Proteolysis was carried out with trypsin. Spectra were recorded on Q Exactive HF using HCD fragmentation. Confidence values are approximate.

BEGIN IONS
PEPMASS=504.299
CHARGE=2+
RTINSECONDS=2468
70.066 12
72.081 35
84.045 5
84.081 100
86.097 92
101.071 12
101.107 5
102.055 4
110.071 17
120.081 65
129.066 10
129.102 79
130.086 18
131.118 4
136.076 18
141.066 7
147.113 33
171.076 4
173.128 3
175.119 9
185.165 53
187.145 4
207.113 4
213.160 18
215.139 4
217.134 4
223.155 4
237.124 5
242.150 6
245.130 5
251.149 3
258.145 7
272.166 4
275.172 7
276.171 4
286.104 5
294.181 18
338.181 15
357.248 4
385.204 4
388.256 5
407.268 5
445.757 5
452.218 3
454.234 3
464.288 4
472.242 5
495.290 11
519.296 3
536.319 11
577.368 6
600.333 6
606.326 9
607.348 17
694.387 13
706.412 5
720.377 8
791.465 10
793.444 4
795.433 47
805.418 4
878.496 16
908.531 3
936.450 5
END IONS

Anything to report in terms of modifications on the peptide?
No reportable modification.

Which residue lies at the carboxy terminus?
Arginine, R.

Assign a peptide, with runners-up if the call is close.
1) VLTSATFIR (0.99)

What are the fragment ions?
175.119 = y1 +R; 536.319 = y4 +TFI; 694.387 = y6 +SA; 795.433 = y7 +T; 213.160 = b2 +VL; 519.296 = y4-NH3; 445.757 = y8-H2O^2+; 185.165 = a2; 495.290 = p-H2O^2+; 187.145 = int(LT-CO); 215.139 = int(LT); 72.081 = imm V; 86.097 = imm L/I; 120.081 = imm F

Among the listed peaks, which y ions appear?
y1, y4, y6 and y7.

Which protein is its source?
Helicase HerA-like C-terminal domain-containing protein (SAMN05192545_2609, A0ABY0UQF2, Maribacter dokdonensis), residues 482 to 490; number of other genes with the same peptide: 3.

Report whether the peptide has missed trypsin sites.
No site was missed.